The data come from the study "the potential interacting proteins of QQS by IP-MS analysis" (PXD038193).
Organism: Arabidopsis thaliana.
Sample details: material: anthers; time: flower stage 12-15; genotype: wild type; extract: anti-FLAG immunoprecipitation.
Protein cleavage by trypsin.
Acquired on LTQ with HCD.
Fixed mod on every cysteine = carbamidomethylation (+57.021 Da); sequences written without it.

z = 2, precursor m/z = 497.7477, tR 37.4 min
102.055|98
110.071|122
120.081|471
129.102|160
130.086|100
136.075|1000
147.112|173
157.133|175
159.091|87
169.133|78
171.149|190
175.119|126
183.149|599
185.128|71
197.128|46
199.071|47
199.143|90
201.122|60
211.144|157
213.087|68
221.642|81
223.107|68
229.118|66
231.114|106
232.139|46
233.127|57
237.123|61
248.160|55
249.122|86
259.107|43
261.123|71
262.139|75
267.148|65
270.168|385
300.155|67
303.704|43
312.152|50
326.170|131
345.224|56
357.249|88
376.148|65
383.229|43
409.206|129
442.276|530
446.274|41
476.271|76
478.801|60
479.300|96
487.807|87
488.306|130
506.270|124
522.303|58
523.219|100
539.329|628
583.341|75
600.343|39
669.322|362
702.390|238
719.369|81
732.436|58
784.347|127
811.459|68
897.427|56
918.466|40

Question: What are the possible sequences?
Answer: PIDPYFDK (near certain, 99%)

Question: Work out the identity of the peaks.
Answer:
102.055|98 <none>
110.071|122 <none>
120.081|471 <F immonium>
129.102|160 <y1-H2O>
130.086|100 <y1-NH3>
136.075|1000 <Y immonium>
147.112|173 <y1>
157.133|175 <none>
159.091|87 <none>
169.133|78 <none>
171.149|190 <none>
175.119|126 <none>
183.149|599 <a2>
185.128|71 <none>
197.128|46 <none>
199.071|47 <none>
199.143|90 <none>
201.122|60 <none>
211.144|157 <b2>
213.087|68 <none>
221.642|81 <none>
223.107|68 <none>
229.118|66 <none>
231.114|106 <none>
232.139|46 <none>
233.127|57 <none>
237.123|61 <none>
248.160|55 <none>
249.122|86 <none>
259.107|43 <none>
261.123|71 <none>
262.139|75 <y2>
267.148|65 <none>
270.168|385 <none>
300.155|67 <none>
303.704|43 <none>
312.152|50 <none>
326.170|131 <b3>
345.224|56 <none>
357.249|88 <none>
376.148|65 <internal DPY>
383.229|43 <none>
409.206|129 <y3>
442.276|530 <none>
446.274|41 <none>
476.271|76 <none>
478.801|60 <none>
479.300|96 <none>
487.807|87 <none>
488.306|130 <none>
506.270|124 <none>
522.303|58 <none>
523.219|100 <internal DPYF>
539.329|628 <none>
583.341|75 <none>
600.343|39 <none>
669.322|362 <y5>
702.390|238 <none>
719.369|81 <none>
732.436|58 <none>
784.347|127 <y6>
811.459|68 <none>
897.427|56 <y7>
918.466|40 <none>

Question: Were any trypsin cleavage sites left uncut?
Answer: None were missed.

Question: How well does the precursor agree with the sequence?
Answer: Against the calculated m/z of 497.7477, the error is +0.1 ppm.

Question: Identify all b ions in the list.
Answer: b2 and b3.